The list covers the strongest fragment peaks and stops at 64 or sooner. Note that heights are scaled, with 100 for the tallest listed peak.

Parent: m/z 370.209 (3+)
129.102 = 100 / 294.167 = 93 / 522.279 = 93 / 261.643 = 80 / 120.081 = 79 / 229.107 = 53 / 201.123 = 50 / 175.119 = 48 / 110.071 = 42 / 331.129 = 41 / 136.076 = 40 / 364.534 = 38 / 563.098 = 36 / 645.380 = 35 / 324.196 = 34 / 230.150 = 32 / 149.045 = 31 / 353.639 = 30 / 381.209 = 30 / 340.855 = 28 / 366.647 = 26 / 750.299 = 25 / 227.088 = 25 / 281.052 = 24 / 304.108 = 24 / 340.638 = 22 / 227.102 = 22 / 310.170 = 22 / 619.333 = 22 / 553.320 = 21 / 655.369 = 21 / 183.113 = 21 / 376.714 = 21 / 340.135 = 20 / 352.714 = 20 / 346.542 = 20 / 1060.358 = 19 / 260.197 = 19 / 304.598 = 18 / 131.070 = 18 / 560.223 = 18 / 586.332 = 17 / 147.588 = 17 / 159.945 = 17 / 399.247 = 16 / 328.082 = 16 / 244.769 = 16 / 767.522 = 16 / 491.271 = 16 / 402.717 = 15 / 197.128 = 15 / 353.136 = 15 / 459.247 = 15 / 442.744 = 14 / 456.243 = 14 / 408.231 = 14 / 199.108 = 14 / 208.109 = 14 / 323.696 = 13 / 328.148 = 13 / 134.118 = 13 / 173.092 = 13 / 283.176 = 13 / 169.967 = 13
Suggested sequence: RHIDPETKI
Reliability: 90%
Calculated mass: 1107.6037 Da
Intensity explained: 26%
Backbone bonds with an ion: 4 of 8
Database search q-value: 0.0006
Neutral mass: 1107.605 Da
Assignments:
294.17  b2
522.28  b4
261.64  b4^2
110.07  Imm-H
364.53  p-17^3
310.17  b5^2
619.33  b5
260.20  y2
147.59  b2^2
456.24  internal PETK
408.23  y7^2
328.15  internal PET

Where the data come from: Organism of origin: Homo sapiens. The spectra come from peptides that were not subjected to protease digestion. Tandem mass spectra were obtained on Orbitrap Ascend.